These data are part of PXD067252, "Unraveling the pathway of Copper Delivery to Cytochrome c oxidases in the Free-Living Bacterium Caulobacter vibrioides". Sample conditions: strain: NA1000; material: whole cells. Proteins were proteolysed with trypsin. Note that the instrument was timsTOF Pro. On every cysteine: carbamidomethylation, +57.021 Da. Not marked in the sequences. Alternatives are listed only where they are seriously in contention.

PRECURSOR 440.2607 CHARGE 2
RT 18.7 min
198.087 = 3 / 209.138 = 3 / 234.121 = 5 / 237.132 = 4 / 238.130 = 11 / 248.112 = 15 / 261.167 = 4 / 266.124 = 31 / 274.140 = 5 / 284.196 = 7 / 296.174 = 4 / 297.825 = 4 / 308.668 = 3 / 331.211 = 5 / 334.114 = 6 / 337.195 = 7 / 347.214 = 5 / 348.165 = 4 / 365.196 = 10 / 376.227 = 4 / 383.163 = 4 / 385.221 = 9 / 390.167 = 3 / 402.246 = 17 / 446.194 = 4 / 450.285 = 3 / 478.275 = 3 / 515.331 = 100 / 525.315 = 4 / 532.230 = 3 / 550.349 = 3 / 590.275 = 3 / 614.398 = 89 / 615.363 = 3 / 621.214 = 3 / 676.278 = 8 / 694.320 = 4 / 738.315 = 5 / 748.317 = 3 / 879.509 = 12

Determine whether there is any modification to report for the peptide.
No, none.

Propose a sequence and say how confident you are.
  GAHVIAVGR [99%]

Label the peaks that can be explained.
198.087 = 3 [?] / 209.138 = 3 [internal HV-CO] / 234.121 = 5 [?] / 237.132 = 4 [internal HV] / 238.130 = 11 [a3] / 248.112 = 15 [b3-H2O] / 261.167 = 4 [?] / 266.124 = 31 [b3] / 274.140 = 5 [?] / 284.196 = 7 [internal VIA] / 296.174 = 4 [?] / 297.825 = 4 [?] / 308.668 = 3 [?] / 331.211 = 5 [y3] / 334.114 = 6 [?] / 337.195 = 7 [a4] / 347.214 = 5 [?] / 348.165 = 4 [?] / 365.196 = 10 [b4] / 376.227 = 4 [y7(2+)] / 383.163 = 4 [?] / 385.221 = 9 [y4-NH3] / 390.167 = 3 [?] / 402.246 = 17 [y4] / 446.194 = 4 [?] / 450.285 = 3 [a5] / 478.275 = 3 [b5] / 515.331 = 100 [y5] / 525.315 = 4 [?] / 532.230 = 3 [?] / 550.349 = 3 [?] / 590.275 = 3 [?] / 614.398 = 89 [y6] / 615.363 = 3 [?] / 621.214 = 3 [?] / 676.278 = 8 [?] / 694.320 = 4 [?] / 738.315 = 5 [?] / 748.317 = 3 [?] / 879.509 = 12 [?]

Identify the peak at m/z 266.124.
The peak at m/z 266.124 is assigned to b3, which represents the first 3 residues (GAH), charge 1+.

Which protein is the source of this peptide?
Short chain dehydrogenase (CCNA_01728, A0A0H3C836), residues 35 to 43.

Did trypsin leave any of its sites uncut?
Missed cleavages: none.